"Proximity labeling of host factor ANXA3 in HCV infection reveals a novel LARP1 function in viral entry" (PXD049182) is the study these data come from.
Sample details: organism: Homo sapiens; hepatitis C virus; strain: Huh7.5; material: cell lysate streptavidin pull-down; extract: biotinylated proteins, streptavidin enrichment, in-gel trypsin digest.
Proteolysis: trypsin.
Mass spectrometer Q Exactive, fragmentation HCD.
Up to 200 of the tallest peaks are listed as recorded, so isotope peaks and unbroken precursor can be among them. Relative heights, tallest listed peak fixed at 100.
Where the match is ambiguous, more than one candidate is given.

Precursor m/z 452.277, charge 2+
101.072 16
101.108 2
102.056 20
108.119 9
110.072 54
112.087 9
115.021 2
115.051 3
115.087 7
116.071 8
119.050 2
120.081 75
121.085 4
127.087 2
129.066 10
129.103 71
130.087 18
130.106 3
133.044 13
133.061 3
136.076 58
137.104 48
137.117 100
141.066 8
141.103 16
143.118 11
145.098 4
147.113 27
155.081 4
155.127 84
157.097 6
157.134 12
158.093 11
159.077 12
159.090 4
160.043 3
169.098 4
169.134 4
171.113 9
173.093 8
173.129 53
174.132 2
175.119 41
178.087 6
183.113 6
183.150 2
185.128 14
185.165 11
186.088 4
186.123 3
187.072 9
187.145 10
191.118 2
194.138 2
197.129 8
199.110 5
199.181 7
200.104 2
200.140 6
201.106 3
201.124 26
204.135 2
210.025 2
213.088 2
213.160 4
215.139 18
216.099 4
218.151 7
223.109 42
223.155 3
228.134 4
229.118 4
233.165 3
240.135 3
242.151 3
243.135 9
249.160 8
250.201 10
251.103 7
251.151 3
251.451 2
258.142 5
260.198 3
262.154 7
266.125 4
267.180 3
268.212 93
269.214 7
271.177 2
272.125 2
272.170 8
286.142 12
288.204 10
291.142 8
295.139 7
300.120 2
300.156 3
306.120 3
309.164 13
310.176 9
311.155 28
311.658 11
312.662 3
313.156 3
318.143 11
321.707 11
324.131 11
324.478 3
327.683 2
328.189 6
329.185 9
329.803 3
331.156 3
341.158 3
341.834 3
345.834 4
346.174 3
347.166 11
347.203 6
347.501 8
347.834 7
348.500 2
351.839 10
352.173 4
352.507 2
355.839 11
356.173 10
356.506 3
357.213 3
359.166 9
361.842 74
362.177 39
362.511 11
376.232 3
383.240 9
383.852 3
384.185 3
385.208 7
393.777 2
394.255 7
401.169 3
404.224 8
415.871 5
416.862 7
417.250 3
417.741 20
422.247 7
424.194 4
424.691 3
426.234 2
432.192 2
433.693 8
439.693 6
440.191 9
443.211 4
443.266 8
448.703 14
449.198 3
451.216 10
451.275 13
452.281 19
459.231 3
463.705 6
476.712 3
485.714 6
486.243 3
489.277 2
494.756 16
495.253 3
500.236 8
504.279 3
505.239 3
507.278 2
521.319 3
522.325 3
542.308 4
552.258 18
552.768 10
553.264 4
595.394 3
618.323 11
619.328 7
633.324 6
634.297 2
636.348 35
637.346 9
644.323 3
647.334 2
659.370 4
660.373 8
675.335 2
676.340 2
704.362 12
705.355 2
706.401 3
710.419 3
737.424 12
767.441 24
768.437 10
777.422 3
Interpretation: K[Label:13C(6)15N(2)]GDIVDIK[Label:13C(6)15N(2)] (99%)
Mods: a heavy SILAC label on K1 and a heavy SILAC label on K8
Cleavages seen: 7 of 7
From protein: Large ribosomal subunit protein eL21 (RPL21, P46778)
Residues: 36-43
Order not shown by the fragments: none
Interpreted peaks: 155.127 -> y1, 268.212 -> y2, 383.240 -> y3, 595.394 -> y5, 710.419 -> y6, 767.441 -> y7, 194.138 -> b2, 309.164 -> b3, 422.247 -> b4, 521.319 -> b5, 636.348 -> b6, 137.117 -> y1-18, 250.201 -> y2-18, 347.203 -> y6-17^2+, 618.323 -> b6-18, 394.255 -> a4, 443.266 -> p-18^2+, 452.281 -> p^2+, 269.214 -> y2 M+1, 619.328 -> b6-18 M+1, 637.346 -> b6 M+1, 768.437 -> y7 M+1